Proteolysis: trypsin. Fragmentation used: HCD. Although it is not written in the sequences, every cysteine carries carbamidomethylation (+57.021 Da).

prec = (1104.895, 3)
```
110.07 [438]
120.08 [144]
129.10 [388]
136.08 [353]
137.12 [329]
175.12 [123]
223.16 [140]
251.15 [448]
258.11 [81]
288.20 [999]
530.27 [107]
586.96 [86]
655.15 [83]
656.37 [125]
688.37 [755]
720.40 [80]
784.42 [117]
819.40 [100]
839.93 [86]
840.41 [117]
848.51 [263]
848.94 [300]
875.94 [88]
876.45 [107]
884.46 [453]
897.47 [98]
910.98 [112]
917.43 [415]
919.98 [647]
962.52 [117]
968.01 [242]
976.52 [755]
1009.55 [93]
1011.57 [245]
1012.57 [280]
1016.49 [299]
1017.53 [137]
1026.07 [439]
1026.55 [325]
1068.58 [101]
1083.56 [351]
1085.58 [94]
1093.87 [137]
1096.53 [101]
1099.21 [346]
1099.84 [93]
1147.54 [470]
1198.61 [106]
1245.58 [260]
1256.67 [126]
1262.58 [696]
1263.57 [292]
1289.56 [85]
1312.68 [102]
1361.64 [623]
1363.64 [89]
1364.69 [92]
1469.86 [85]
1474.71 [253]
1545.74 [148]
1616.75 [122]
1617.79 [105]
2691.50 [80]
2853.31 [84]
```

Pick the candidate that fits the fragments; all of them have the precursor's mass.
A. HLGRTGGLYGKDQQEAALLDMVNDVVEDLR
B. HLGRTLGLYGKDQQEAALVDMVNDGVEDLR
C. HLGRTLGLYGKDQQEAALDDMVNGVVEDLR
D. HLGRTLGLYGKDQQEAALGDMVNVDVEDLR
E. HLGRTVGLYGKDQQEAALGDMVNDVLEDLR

Candidate B.

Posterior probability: 99%
Assigned peaks:
y1+ +R 175.12
y2+ +L 288.20
y6+ 688.37
y8+ +ND 917.43
y9+ +V 1016.49
y10+ +M 1147.54
y11+ +D 1262.58
y12+ +V 1361.64
y13+ +L 1474.71
y14+ +A 1545.74
b2+ +HL 251.15
b8+ 848.51
b9+ +Y 1011.57
b10+ +G 1068.58
b12++ +KD 656.37
b13++ +Q 720.40
b14++ +Q 784.42
b15++ +E 848.94
b16++ +A 884.46
b17++ +A 919.98
b18++ +L 976.52
b19++ +V 1026.07
b20++ +D 1083.56
b22++ +MV 1198.61
b15-H2O++ 839.93
b16-NH3++ 875.94
b17-H2O++ 910.98
b18-NH3++ 968.01
b19-NH3++ 1017.53
a2+ 223.16
precursor-NH3+++ 1099.21
internal-QE 258.11
H immonium 110.07
Y immonium 136.08
b16-NH3++ isotope 876.45
b9+ isotope 1012.57